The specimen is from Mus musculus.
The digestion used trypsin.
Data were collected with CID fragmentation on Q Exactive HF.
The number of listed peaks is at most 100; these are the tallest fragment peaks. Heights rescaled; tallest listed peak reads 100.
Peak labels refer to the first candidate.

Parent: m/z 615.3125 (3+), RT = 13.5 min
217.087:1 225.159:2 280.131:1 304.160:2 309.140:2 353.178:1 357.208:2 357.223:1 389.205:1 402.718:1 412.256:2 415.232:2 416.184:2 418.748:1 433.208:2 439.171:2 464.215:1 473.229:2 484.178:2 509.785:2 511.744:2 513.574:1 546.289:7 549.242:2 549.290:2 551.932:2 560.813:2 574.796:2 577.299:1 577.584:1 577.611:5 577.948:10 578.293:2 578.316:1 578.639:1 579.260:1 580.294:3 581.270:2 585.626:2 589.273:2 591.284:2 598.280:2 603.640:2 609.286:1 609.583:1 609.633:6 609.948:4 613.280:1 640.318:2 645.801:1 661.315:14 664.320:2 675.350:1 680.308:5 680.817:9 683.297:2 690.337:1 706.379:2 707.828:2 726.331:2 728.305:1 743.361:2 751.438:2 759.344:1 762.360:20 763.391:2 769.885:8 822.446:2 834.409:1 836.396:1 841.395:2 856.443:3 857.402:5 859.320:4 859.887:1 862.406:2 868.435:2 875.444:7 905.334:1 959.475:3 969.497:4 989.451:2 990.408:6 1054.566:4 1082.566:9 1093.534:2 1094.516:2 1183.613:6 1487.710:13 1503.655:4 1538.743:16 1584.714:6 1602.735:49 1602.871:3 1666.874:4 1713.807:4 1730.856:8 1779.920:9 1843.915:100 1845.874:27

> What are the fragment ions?
225.16 b2-NH3, 304.16 y2, 357.21 b3, 402.72 b7-H2O^2, 416.18 y3-NH3, 433.21 y3, 511.74 y8^2, 546.29 y4, 609.63 prec-NH3^3, 661.32 y5, 680.31 y11^2, 706.38 b12^2, 762.36 y6, 822.45 b7, 857.40 y14-NH3^2, 875.44 y7, 969.50 b8, 1054.57 a9, 1082.57 b9, 1093.53 y9, 1183.61 b10, 1487.71 y12, 1538.74 y13-CH4SO, 1584.71 y13-H2O, 1602.74 y13, 1713.81 y14-NH3, 1730.86 y14, 1843.92 prec

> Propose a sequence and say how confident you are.
LKN[Deamidated]KHEAM[Oxidation]ITDLEER
Certainty: 0.95
Alternatives: none